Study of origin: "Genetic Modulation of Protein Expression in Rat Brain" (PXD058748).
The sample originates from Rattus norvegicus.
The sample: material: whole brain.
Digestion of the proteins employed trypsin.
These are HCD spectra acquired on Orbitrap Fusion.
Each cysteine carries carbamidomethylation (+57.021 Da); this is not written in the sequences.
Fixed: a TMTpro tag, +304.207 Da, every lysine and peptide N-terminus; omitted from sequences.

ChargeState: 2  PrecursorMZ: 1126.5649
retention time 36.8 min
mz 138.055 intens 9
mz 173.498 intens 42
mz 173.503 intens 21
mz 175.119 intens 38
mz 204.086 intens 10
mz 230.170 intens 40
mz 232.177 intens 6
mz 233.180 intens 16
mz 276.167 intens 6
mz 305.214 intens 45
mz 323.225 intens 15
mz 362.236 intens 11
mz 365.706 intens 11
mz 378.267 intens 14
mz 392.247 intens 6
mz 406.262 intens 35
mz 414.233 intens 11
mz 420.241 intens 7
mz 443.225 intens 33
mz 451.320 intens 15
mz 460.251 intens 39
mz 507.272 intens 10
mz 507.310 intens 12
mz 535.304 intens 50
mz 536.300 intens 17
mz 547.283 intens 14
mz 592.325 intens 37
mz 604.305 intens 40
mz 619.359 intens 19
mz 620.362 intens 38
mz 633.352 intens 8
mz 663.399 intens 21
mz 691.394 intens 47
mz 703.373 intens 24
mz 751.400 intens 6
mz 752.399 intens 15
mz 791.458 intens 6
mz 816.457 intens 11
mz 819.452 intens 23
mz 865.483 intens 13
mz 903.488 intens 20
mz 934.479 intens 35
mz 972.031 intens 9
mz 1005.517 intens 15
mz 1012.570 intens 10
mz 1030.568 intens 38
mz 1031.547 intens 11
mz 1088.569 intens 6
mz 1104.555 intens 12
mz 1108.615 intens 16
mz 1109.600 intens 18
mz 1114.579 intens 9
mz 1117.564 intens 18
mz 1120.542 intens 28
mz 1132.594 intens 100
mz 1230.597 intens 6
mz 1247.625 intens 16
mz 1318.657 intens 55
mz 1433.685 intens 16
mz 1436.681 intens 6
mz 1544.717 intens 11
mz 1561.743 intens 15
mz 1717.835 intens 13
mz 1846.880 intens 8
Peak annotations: [(175.12, "y1 +R"), (276.17, "y2 +T"), (460.25, "y4 +PS"), (547.28, "y5 +S"), (604.31, "y6 +G"), (703.37, "y7 +V"), (816.46, "y8 +L"), (903.49, "y9 +S"), (1031.55, "y10 +Q"), (1132.59, "y11 +T"), (1247.63, "y12 +D"), (1318.66, "y13 +A"), (1433.69, "y14 +D"), (1561.74, "y15 +Q"), (1717.84, "y17 +GV"), (1846.88, "y18 +E"), (406.26, "b1 +T"), (535.30, "b2 +E"), (592.33, "b3 +G"), (691.39, "b4 +V"), (819.45, "b5 +Q"), (934.48, "b6 +D"), (1005.52, "b7 +A"), (1120.54, "b8 +D"), (1436.68, "b11 +TQS"), (443.23, "y4-NH3"), (507.27, "y10-H2O 2+"), (1114.58, "y11-H2O"), (1230.60, "y12-NH3"), (1544.72, "y15-NH3"), (378.27, "a1"), (507.31, "a2"), (663.40, "a4"), (791.46, "a5"), (1117.56, "parent-H2O 2+"), (305.21, "tag ion")]
Match: TEGVQDADTQSLVGSPSTR
Confidence: very high, 99%
Lower-ranked matches: none
Modifications: only the fixed ones | Molecular formula: C86[13C]7H155N25[15N]2O37 | Monoisotopic mass: 2251.1253 Da | Mass error: -4.4 ppm | Backbone bonds with an ion: 17 of 18 | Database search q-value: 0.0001 | Taxon: Rattus norvegicus